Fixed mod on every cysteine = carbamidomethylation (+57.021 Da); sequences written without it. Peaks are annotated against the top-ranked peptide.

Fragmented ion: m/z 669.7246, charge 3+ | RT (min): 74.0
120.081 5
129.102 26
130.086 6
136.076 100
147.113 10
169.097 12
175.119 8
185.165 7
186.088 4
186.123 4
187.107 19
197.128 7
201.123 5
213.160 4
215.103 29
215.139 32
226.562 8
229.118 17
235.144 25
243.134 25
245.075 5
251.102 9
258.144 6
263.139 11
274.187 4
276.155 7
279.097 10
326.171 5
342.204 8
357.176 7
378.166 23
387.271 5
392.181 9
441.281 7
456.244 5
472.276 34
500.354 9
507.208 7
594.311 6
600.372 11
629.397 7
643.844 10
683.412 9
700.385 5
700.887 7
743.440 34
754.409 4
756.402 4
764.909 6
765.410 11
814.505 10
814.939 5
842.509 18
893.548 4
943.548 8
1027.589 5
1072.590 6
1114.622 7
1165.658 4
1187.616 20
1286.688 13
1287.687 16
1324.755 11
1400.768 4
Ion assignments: y(1) +R = 175.119, y(2) +V = 274.187, y(3) +L = 387.271, y(4) +L = 500.354, y(5) +E = 629.397, y(6) +N = 743.440, y(7) +V = 842.509, y(9) +GQ = 1027.589, y(10) +S = 1114.622, y(12) +PL = 1324.755, b(2) +LE = 243.134, b(3) +N = 357.176, b(4) +V = 456.244, b(6) +KV = 683.412, b(6)^2 = 342.204, b(8) +PL = 893.548, b(11) +SGQ = 1165.658, b(14)^2 +VNE = 754.409, a(2) = 215.139, int. LSG = 258.144, int. NVKV = 441.281
Match: LENVKVPLSGQVNELLVR
Reliability: 99%
Elemental formula: C89H155N25O27; Theoretical neutral mass: 2006.1524 Da; Intensity explained: 29%; Protein's organism: Fervidobacterium pennivorans
Likely also present: VDYVEIVDEETLKPVEK, charge 3, m/z 669.02; its peaks: y(1) = 147.113, b(2) = 215.103, y(2) = 276.155, b(3) = 378.166, y(4) = 472.276, y(5) = 600.372, y(7) = 814.505, y(8) = 943.548, y(9) = 1072.590, y(10) = 1187.616, y(11) = 1286.688

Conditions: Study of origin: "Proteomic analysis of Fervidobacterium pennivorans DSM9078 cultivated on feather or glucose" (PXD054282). Derived from Fervidobacterium pennivorans DSM 9078. Conditions of this sample: strain: DSM 9078; genome: CP003260. Proteins were cut into peptides with trypsin. The instrument was Orbitrap Exploris 480.